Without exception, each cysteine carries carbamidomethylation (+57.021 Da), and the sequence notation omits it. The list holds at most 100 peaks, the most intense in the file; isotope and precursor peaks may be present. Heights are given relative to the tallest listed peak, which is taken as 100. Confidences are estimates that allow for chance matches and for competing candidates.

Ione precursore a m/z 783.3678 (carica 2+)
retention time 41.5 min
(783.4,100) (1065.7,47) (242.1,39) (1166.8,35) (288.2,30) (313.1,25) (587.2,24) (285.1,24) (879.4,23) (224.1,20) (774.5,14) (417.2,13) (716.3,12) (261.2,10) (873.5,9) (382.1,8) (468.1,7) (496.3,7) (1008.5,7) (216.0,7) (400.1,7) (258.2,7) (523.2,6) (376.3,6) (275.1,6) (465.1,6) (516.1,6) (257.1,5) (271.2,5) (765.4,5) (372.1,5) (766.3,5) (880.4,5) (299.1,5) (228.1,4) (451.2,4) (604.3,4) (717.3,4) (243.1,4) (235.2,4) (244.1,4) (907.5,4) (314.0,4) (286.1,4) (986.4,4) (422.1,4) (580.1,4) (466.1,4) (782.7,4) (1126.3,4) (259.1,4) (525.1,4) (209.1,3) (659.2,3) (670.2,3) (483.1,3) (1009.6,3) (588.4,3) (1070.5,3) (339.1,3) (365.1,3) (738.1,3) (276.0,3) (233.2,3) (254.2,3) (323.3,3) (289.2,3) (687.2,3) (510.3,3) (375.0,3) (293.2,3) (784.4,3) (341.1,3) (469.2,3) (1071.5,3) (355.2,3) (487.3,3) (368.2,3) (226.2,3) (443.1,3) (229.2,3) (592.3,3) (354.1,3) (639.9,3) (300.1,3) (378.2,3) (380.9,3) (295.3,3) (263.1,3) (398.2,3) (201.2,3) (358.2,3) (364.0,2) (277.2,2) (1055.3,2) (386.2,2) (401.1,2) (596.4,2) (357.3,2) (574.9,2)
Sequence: DGDAHYDVLSAFQK, 90%
Molecular formula: C69H100N18O24
Precursor mass error: +3.4 ppm
Bond coverage: 5 of 13
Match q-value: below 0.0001
Protein: Replication-associated recombination protein A (rarA, O34528)
Position in protein: 235-248
Stretches of unproven order: D1-D3, A4-H5, D7-V8, L9-F12, Q13-K14
Peak identities: y2-NH3 at 258.2, b3-NH3 at 271.2, y2 at 275.1, b3 at 288.2, b4-H2O at 341.1, b5 at 496.3, y11++ at 639.9, parent-H2O++ at 774.5, b8 at 873.5, y8 at 907.5

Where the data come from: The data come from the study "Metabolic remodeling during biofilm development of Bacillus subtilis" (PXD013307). Species sampled: Bacillus subtilis subsp. subtilis NCIB 3610 = ATCC 6051 = DSM 10. The sample: strain: NCIB 3610; material: pellicle biofilm cells; time: 32 h. Proteins were cut into peptides with trypsin. Fragmentation was carried out by HCD. Fragment masses are of low resolution, good to about 0.5 m/z.